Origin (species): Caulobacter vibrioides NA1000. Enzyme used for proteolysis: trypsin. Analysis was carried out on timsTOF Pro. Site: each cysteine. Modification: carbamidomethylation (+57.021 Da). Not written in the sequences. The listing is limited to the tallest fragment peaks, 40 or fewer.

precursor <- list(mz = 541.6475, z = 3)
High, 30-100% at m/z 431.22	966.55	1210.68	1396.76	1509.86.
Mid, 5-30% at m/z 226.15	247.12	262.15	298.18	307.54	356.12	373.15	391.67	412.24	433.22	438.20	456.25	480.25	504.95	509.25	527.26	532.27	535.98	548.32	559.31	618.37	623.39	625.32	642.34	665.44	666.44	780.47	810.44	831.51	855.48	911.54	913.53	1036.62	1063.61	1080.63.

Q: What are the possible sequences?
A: LLWDALRPVKPSID
Est. probability: 0.99

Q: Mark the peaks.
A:
247.12: y2
431.22: y4
559.31: y5
911.54: y8
548.32: y10++
1210.68: y11
1396.76: y12
1509.86: y13
535.98: precursor-NH3+++
298.18: PSI internal
373.15: WDA internal
456.25: DALR internal

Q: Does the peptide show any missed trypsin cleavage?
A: There are none.